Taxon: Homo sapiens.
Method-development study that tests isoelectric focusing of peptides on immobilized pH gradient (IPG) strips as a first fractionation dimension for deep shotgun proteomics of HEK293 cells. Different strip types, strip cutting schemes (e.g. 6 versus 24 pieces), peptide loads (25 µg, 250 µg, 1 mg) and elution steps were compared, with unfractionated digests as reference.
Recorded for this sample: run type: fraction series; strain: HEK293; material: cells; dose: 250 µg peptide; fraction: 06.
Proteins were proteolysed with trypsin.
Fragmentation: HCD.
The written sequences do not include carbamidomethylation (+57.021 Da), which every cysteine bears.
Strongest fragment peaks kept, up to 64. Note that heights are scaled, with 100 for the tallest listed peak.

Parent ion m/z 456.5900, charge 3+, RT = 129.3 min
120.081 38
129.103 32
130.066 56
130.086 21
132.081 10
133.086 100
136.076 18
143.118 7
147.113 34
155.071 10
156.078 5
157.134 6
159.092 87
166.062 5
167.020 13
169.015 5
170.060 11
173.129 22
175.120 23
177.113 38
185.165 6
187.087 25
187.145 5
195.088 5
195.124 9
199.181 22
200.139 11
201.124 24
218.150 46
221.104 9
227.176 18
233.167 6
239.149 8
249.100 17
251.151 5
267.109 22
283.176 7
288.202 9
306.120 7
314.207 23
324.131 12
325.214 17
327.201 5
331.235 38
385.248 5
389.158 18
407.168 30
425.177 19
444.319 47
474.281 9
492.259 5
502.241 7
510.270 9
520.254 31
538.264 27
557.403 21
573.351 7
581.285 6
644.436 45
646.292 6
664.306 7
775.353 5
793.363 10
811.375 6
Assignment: EHGTLWSLIIAK [very likely, 90%]
Calculated monoisotopic mass: 1366.7609 Da | Precursor error: -9.3 ppm | Organism: Homo sapiens | Stretches of unproven order: E1-H2
Peak assignments:
120.081 38 unknown
129.103 32 y1-H2O
130.066 56 unknown
130.086 21 y1-NH3
132.081 10 unknown
133.086 100 unknown
136.076 18 unknown
143.118 7 unknown
147.113 34 y1
155.071 10 unknown
156.078 5 unknown
157.134 6 unknown
159.092 87 Imm-W
166.062 5 unknown
167.020 13 unknown
169.015 5 unknown
170.060 11 unknown
173.129 22 unknown
175.120 23 unknown
177.113 38 unknown
185.165 6 unknown
187.087 25 unknown
187.145 5 unknown
195.088 5 int HG
195.124 9 unknown
199.181 22 int LI-CO
200.139 11 y2-H2O
201.124 24 y2-NH3
218.150 46 y2
221.104 9 unknown
227.176 18 int LI
233.167 6 unknown
239.149 8 unknown
249.100 17 b2-H2O
251.151 5 unknown
267.109 22 b2
283.176 7 unknown
288.202 9 unknown
306.120 7 b3-H2O
314.207 23 y3-NH3
324.131 12 b3
325.214 17 unknown
327.201 5 unknown
331.235 38 y3
385.248 5 unknown
389.158 18 unknown
407.168 30 b4-H2O
425.177 19 b4
444.319 47 y4
474.281 9 unknown
492.259 5 unknown
502.241 7 unknown
510.270 9 b9-H2O++
520.254 31 b5-H2O
538.264 27 b5
557.403 21 y5
573.351 7 unknown
581.285 6 unknown
644.436 45 y6
646.292 6 unknown
664.306 7 unknown
775.353 5 unknown
793.363 10 b7-H2O
811.375 6 b7